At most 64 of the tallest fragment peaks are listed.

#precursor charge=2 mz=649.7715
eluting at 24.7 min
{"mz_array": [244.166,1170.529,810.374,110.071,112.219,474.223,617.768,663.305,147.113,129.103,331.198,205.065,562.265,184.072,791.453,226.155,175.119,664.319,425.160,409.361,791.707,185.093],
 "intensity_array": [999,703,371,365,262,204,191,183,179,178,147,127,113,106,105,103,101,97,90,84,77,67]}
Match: M[Oxidation]GM[Oxidation]HFTAC[Carbamidomethyl]SPK
Probability: 0.99
Next best: none
Modified residues: oxidation on M1, oxidation on M3 and carbamidomethylation on C8
Elemental formula: C53H83N15O17S3
Calculated mass: 1297.5254 Da
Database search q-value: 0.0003
Protein: Ornithine carbamoyltransferase (argF, S6A930)
Location: 187-197
Labelled peaks: 244.166 -> y2, 810.374 -> y7, 110.071 -> Imm-H, 474.223 -> y8++, 617.768 -> prec-CH4SO++, 663.305 -> y6, 147.113 -> y1, 129.103 -> y1-H2O, 331.198 -> y3, 205.065 -> b2, 562.265 -> y5, 226.155 -> y2-H2O, 425.160 -> b4-CH4SO, 185.093 -> int. SP

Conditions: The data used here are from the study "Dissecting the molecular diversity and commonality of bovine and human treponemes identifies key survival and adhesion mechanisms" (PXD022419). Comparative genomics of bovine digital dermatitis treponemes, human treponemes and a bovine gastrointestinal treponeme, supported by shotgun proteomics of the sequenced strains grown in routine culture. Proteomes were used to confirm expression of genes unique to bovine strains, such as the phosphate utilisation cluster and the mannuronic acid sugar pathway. The sample: organism: Treponema pedis; material: cell pellet. Proteolytic enzyme: trypsin. The instrument was Q Exactive.